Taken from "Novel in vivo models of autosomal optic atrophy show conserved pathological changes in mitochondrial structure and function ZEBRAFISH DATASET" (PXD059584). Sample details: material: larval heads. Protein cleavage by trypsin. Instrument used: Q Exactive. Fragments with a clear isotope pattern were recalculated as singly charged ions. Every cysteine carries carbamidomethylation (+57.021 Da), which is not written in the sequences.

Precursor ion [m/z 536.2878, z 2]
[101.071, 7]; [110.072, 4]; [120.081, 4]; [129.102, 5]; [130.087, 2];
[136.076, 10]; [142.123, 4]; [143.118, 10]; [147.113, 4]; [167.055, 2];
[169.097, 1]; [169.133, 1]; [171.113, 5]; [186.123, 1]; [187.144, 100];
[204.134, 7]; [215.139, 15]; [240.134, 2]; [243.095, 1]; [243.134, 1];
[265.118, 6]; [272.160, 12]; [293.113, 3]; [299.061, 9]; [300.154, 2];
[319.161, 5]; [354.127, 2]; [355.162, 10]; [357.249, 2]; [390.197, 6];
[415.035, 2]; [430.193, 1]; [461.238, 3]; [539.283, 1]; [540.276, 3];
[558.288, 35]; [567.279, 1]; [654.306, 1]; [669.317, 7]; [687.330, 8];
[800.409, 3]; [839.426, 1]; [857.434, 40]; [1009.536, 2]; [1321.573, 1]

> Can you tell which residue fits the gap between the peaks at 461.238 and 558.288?
The gap is 97.050, which matches proline (P), residue mass 97.053.

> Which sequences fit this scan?
TIGIEPAADGK
Estimated probability: 99%
Not ruled out: none

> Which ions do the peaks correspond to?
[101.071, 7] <?>; [110.072, 4] <?>; [120.081, 4] <?>; [129.102, 5] <y1-H2O>; [130.087, 2] <y1-NH3>;
[136.076, 10] <?>; [142.123, 4] <?>; [143.118, 10] <int IG-CO>; [147.113, 4] <y1>; [167.055, 2] <?>;
[169.097, 1] <int PA>; [169.133, 1] <?>; [171.113, 5] <int IG>; [186.123, 1] <y2-H2O>; [187.144, 100] <a2>;
[204.134, 7] <y2>; [215.139, 15] <b2>; [240.134, 2] <int PAA>; [243.095, 1] <?>; [243.134, 1] <int IE>;
[265.118, 6] <?>; [272.160, 12] <b3>; [293.113, 3] <?>; [299.061, 9] <?>; [300.154, 2] <int GIE>;
[319.161, 5] <y3>; [354.127, 2] <?>; [355.162, 10] <int PAAD>; [357.249, 2] <?>; [390.197, 6] <y4>;
[415.035, 2] <?>; [430.193, 1] <?>; [461.238, 3] <y5>; [539.283, 1] <?>; [540.276, 3] <y6-H2O>;
[558.288, 35] <y6>; [567.279, 1] <?>; [654.306, 1] <?>; [669.317, 7] <y7-H2O>; [687.330, 8] <y7>;
[800.409, 3] <y8>; [839.426, 1] <y9-H2O>; [857.434, 40] <y9>; [1009.536, 2] <?>; [1321.573, 1] <?>

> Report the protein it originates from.
Large ribosomal subunit protein eL28 (rpl28, A0A286YBP4), residues 62 to 72.

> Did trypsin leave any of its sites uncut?
No.

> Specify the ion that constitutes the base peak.
m/z 187.144 is labelled a2, which refers to the first 2 residues (TI), charge 1+, minus CO.

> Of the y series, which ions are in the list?
y1, y2, y3, y4, y5, y6, y7, y8 and y9.